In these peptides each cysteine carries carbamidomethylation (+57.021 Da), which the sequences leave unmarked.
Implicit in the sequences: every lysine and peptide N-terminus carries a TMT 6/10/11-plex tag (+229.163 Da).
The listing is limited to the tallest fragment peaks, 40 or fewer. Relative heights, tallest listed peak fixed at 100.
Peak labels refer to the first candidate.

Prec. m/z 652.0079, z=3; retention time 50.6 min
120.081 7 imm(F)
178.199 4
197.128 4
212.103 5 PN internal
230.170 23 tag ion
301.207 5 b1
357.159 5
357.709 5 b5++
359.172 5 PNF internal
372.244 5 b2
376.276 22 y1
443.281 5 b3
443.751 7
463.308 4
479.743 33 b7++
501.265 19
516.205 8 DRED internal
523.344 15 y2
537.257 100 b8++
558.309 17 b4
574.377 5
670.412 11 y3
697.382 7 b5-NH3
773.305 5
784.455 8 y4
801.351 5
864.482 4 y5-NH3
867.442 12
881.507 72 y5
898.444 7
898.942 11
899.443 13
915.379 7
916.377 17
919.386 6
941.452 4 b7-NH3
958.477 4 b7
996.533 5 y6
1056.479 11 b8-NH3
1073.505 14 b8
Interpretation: AAADREDDPNFFK (99%)
Modifications: only the fixed ones | Chemical formula: C81[13C]8H134N20[15N]2O27 | Backbone bonds with an ion: 11 of 12 | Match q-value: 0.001 | Source protein: Glutamate dehydrogenase 1, mitochondrial (Glud1, P26443) | Taxon: Mus musculus | Cleavage: one end was not made by the enzyme

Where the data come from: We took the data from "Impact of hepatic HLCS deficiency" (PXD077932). In terms of species, the sample is from Mus musculus. The sample: run type: fraction series; material: liver; genotype: Hlcs floxed; time: 24 h fasted; tmt mix: eGFP-injected control and iCre-injected Hlcs liver knockout; fraction: 16. Enzymatic digestion was performed using trypsin. Measured on Orbitrap Fusion Lumos (HCD).